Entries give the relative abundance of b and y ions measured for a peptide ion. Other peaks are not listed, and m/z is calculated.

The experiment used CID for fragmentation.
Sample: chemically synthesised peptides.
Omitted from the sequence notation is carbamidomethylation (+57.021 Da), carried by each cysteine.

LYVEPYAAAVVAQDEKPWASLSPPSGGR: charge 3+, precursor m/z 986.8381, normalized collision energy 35
-----
Mz 376.2231, intensity 2, ann b3
Mz 505.2657, intensity 4, ann b4
Mz 570.2994, intensity 4, ann y6
Mz 657.3315, intensity 3, ann y7
Mz 856.4235, intensity 2, ann y16 2+
Mz 857.4476, intensity 2, ann y9
Mz 891.9421, intensity 4, ann y17 2+
Mz 941.4763, intensity 4, ann y18 2+
Mz 1026.5291, intensity 4, ann y20 2+
Mz 1062.0476, intensity 5, ann y21 2+
Mz 1179.0979, intensity 2, ann y23 2+
Mz 1211.6167, intensity 2, ann y12
Mz 1227.6243, intensity 100, ann y24 2+
Mz 1292.1602, intensity 25, ann b24 2+
-----

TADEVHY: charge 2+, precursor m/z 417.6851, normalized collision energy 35
-----
Mz 173.0921, intensity 30, ann b2
Mz 182.0812, intensity 2, ann y1
Mz 288.1190, intensity 5, ann b3
Mz 319.1401, intensity 4, ann y2
Mz 327.1481, intensity 2, ann b6 2+
Mz 331.6426, intensity 1, ann y5 2+
Mz 367.1612, intensity 1, ann y6 2+
Mz 547.2511, intensity 6, ann y4
Mz 653.2889, intensity 3, ann b6
Mz 662.2780, intensity 100, ann y5
Mz 733.3151, intensity 4, ann y6
-----

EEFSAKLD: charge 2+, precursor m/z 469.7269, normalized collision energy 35
-----
Mz 134.0448, intensity 2, ann y1
Mz 247.1288, intensity 11, ann y2
Mz 259.0925, intensity 8, ann b2
Mz 340.6843, intensity 35, ann y6 2+
Mz 375.2238, intensity 100, ann y3
Mz 403.2082, intensity 2, ann b7 2+
Mz 405.2056, intensity 1, ann y7 2+
Mz 406.1609, intensity 3, ann b3
Mz 446.2609, intensity 30, ann y4
Mz 533.2930, intensity 32, ann y5
Mz 680.3614, intensity 22, ann y6
Mz 692.3250, intensity 2, ann b6
Mz 805.4091, intensity 3, ann b7
-----

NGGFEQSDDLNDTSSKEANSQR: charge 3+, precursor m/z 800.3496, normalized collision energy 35
-----
Mz 229.0931, intensity 2, ann b3
Mz 376.1616, intensity 5, ann b4
Mz 416.7172, intensity 1, ann y7 2+
Mz 460.2332, intensity 3, ann y8 2+
Mz 503.7492, intensity 2, ann y9 2+
Mz 504.2525, intensity 4, ann y4
Mz 505.2041, intensity 5, ann b5
Mz 554.2731, intensity 9, ann y10 2+
Mz 575.2896, intensity 4, ann y5
Mz 611.7866, intensity 5, ann y11 2+
Mz 633.2627, intensity 5, ann b6
Mz 668.8080, intensity 14, ann y12 2+
Mz 704.3322, intensity 5, ann y6
Mz 720.2947, intensity 2, ann b7
Mz 725.3500, intensity 13, ann y13 2+
Mz 782.8635, intensity 21, ann y14 2+
Mz 835.3217, intensity 2, ann b8
Mz 840.3770, intensity 33, ann y15 2+
Mz 883.8930, intensity 100, ann y16 2+
Mz 947.9223, intensity 57, ann y17 2+
Mz 950.3486, intensity 2, ann b9
Mz 1006.4912, intensity 1, ann y9
Mz 1012.4436, intensity 96, ann y18 2+
Mz 1063.4327, intensity 1, ann b10
Mz 1085.9778, intensity 34, ann y19 2+
Mz 1107.5389, intensity 3, ann y10
Mz 1114.4885, intensity 15, ann y20 2+
Mz 1292.5026, intensity 1, ann b12
-----

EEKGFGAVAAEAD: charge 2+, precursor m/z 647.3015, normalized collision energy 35
-----
Mz 205.0819, intensity 18, ann y2
Mz 259.0925, intensity 18, ann b2
Mz 334.1245, intensity 18, ann y3
Mz 387.1874, intensity 5, ann b3
Mz 405.1616, intensity 23, ann y4
Mz 444.2089, intensity 5, ann b4
Mz 445.2243, intensity 9, ann b9 2+
Mz 476.1987, intensity 59, ann y5
Mz 480.7429, intensity 9, ann b10 2+
Mz 518.2589, intensity 14, ann y11 2+
Mz 545.2642, intensity 59, ann b11 2+
Mz 575.2672, intensity 55, ann y6
Mz 580.7828, intensity 100, ann b12 2+
Mz 582.7802, intensity 9, ann y12 2+
Mz 591.2773, intensity 32, ann b5
Mz 703.3257, intensity 27, ann y8
Mz 719.3359, intensity 55, ann b7
Mz 818.4043, intensity 68, ann b8
Mz 850.3941, intensity 5, ann y9
Mz 889.4414, intensity 27, ann b9
Mz 907.4156, intensity 9, ann y10
Mz 960.4785, intensity 32, ann b10
Mz 1035.5105, intensity 9, ann y11
Mz 1089.5211, intensity 36, ann b11
-----

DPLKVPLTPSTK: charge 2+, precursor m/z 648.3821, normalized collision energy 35
-----
Mz 326.1711, intensity 7, ann b3
Mz 432.2453, intensity 8, ann y4
Mz 454.2660, intensity 8, ann b4
Mz 485.8002, intensity 5, ann y9 2+
Mz 533.2930, intensity 2, ann y5
Mz 542.3422, intensity 4, ann y10 2+
Mz 553.3344, intensity 18, ann b5
Mz 590.8687, intensity 100, ann y11 2+
Mz 743.4298, intensity 58, ann y7
Mz 842.4982, intensity 29, ann y8
Mz 864.5189, intensity 5, ann b8
Mz 970.5931, intensity 9, ann y9
Mz 1083.6772, intensity 1, ann y10
-----

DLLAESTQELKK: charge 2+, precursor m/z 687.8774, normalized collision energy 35
-----
Mz 229.1183, intensity 23, ann b2
Mz 275.2078, intensity 5, ann y2
Mz 342.2024, intensity 25, ann b3
Mz 388.2918, intensity 8, ann y3
Mz 413.2395, intensity 14, ann b4
Mz 417.2400, intensity 2, ann y7 2+
Mz 481.7613, intensity 7, ann y8 2+
Mz 517.3344, intensity 40, ann y4
Mz 542.2820, intensity 9, ann b5
Mz 573.8219, intensity 100, ann y10 2+
Mz 629.3141, intensity 4, ann b6
Mz 630.3639, intensity 40, ann y11 2+
Mz 645.3930, intensity 11, ann y5
Mz 730.3618, intensity 1, ann b7
Mz 746.4407, intensity 21, ann y6
Mz 833.4727, intensity 75, ann y7
Mz 858.4203, intensity 3, ann b8
Mz 962.5153, intensity 76, ann y8
Mz 987.4630, intensity 12, ann b9
Mz 1033.5524, intensity 92, ann y9
Mz 1100.5470, intensity 11, ann b10
Mz 1146.6365, intensity 16, ann y10
Mz 1228.6420, intensity 2, ann b11
-----

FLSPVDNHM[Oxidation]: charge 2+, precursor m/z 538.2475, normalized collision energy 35
-----
Mz 166.0532, intensity 7, ann y1
Mz 261.1598, intensity 47, ann b2
Mz 266.5946, intensity 4, ann y4 2+
Mz 303.1122, intensity 4, ann y2
Mz 348.1918, intensity 41, ann b3
Mz 364.6552, intensity 16, ann y6 2+
Mz 408.1713, intensity 70, ann y7 2+
Mz 417.1551, intensity 12, ann y3
Mz 455.7245, intensity 9, ann b8 2+
Mz 464.7133, intensity 6, ann y8 2+
Mz 532.1820, intensity 3, ann y4
Mz 631.2504, intensity 5, ann y5
Mz 659.3399, intensity 8, ann b6
Mz 728.3032, intensity 83, ann y6
Mz 815.3352, intensity 100, ann y7
Mz 910.4418, intensity 9, ann b8
Mz 928.4193, intensity 1, ann y8
-----

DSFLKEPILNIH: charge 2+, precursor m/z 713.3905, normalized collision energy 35
-----
Mz 269.1608, intensity 14, ann y2
Mz 350.1347, intensity 46, ann b3
Mz 353.7159, intensity 2, ann y6 2+
Mz 383.2037, intensity 22, ann y3
Mz 418.2372, intensity 2, ann y7 2+
Mz 463.2187, intensity 37, ann b4
Mz 482.2847, intensity 9, ann y8 2+
Mz 496.2878, intensity 28, ann y4
Mz 522.2922, intensity 4, ann b9 2+
Mz 538.8268, intensity 17, ann y9 2+
Mz 579.3137, intensity 7, ann b10 2+
Mz 591.3137, intensity 10, ann b5
Mz 609.3719, intensity 6, ann y5
Mz 612.3610, intensity 31, ann y10 2+
Mz 635.8557, intensity 14, ann b11 2+
Mz 655.8770, intensity 94, ann y11 2+
Mz 706.4246, intensity 94, ann y6
Mz 720.3563, intensity 35, ann b6
Mz 817.4091, intensity 81, ann b7
Mz 835.4672, intensity 70, ann y7
Mz 930.4931, intensity 26, ann b8
Mz 963.5622, intensity 92, ann y8
Mz 1043.5771, intensity 30, ann b9
Mz 1076.6462, intensity 17, ann y9
Mz 1157.6201, intensity 36, ann b10
Mz 1270.7042, intensity 100, ann b11
-----

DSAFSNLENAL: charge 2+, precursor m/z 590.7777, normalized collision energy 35
-----
Mz 203.1390, intensity 12, ann y2
Mz 274.1034, intensity 12, ann b3
Mz 317.1819, intensity 31, ann y3
Mz 421.1718, intensity 56, ann b4
Mz 446.2245, intensity 63, ann y4
Mz 508.2038, intensity 31, ann b5
Mz 559.3086, intensity 81, ann y5
Mz 622.2467, intensity 38, ann b6
Mz 673.3515, intensity 38, ann y6
Mz 735.3308, intensity 69, ann b7
Mz 760.3835, intensity 75, ann y7
Mz 864.3734, intensity 56, ann b8
Mz 907.4520, intensity 19, ann y8
Mz 978.4891, intensity 44, ann y9
Mz 1049.4534, intensity 100, ann b10
-----

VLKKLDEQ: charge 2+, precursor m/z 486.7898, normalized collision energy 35
-----
Mz 147.0764, intensity 10, ann y1
Mz 213.1598, intensity 20, ann b2
Mz 276.1190, intensity 10, ann y2
Mz 341.2547, intensity 3, ann b3
Mz 349.2340, intensity 2, ann b6 2+
Mz 380.7136, intensity 40, ann y6 2+
Mz 391.1460, intensity 5, ann y3
Mz 413.7553, intensity 4, ann b7 2+
Mz 437.2556, intensity 60, ann y7 2+
Mz 469.3497, intensity 26, ann b4
Mz 504.2300, intensity 4, ann y4
Mz 582.4337, intensity 10, ann b5
Mz 632.3250, intensity 34, ann y5
Mz 697.4607, intensity 48, ann b6
Mz 760.4199, intensity 100, ann y6
Mz 826.5033, intensity 30, ann b7
Mz 873.5040, intensity 8, ann y7
-----